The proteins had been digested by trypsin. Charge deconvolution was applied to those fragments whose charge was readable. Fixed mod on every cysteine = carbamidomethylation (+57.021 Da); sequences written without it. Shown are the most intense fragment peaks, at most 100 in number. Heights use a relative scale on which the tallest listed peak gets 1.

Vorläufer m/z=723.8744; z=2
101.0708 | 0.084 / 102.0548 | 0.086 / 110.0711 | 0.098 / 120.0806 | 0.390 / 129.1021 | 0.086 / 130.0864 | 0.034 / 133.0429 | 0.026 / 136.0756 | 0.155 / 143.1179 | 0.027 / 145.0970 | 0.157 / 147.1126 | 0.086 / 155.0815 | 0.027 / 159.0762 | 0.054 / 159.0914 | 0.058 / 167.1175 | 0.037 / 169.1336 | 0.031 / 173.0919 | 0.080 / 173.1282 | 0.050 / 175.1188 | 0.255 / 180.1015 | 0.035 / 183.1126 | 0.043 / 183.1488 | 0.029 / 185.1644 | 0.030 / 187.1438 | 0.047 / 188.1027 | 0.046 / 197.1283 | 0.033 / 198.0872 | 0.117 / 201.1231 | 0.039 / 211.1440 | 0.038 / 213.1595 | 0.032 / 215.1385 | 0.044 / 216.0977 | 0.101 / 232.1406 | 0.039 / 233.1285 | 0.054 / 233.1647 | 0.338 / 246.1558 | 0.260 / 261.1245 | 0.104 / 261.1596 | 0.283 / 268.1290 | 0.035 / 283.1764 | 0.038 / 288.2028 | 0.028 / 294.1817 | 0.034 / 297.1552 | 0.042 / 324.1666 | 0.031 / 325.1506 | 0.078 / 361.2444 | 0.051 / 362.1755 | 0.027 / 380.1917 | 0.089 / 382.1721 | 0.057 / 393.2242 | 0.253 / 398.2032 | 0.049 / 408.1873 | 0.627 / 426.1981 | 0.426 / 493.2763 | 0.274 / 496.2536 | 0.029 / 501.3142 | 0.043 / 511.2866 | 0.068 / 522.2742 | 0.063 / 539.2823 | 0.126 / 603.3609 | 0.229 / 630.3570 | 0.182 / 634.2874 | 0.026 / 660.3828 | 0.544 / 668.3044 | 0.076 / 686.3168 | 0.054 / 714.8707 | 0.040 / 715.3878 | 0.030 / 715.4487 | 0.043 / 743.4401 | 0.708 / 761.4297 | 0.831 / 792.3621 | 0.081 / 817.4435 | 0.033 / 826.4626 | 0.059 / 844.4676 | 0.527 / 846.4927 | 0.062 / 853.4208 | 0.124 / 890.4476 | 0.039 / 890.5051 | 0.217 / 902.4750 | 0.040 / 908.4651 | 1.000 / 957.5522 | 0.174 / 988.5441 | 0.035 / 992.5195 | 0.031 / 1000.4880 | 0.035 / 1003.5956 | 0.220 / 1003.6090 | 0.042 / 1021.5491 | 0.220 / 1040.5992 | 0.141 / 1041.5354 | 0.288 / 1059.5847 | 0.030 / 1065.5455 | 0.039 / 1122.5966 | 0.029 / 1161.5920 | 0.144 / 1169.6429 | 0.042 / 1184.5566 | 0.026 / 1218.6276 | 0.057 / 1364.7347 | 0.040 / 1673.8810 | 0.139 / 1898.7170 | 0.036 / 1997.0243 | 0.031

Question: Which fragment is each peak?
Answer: 175.12 (y1) | 246.16 (y2) | 393.22 (y3) | 603.36 (y5) | 660.38 (y6) | 761.43 (y7) | 908.47 (y8) | 1021.55 (y9) | 1122.60 (y10) | 268.13 (b3) | 325.15 (b4) | 426.20 (b5) | 539.28 (b6) | 686.32 (b7) | 844.47 (y8-64) | 890.45 (y8-18) | 957.55 (y9-64) | 1218.63 (y12-18) | 408.19 (b5-18) | 668.30 (b7-18) | 1184.56 (b12-17) | 183.11 (a2) | 297.16 (a4) | 398.20 (a5) | 511.29 (a6) | 714.87 (precursor-18^2) | 155.08 (internal GP) | 159.08 (internal GT) | 183.15 (internal PL-28) | 187.14 (internal TI-28) | 197.13 (internal TI-18) | 198.09 (internal GGT-18) | 211.14 (internal PL) | 215.14 (internal TI) | 216.10 (internal GGT) | 233.16 (internal LF-28) | 261.12 (internal IM(+15.99)) | 261.16 (internal LF) | 362.18 (internal TIM(+15.99)) | 101.07 (Q immonium) | 120.08 (F immonium)

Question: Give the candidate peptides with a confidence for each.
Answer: (-17.03)-QVGGTIM(+15.99)TGPLFAR
Probability correct: 99%

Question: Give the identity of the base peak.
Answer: The ion observed at m/z 908.4651 is y8. It represents the last 8 residues (MTGPLFAR), charge 1+.

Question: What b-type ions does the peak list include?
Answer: b3, b4, b5, b6 and b7.

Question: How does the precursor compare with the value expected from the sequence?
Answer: A theoretical m/z of 723.8741 puts the error at +0.4 ppm.

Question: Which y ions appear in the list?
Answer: y1, y2, y3, y5, y6, y7, y8, y9 and y10.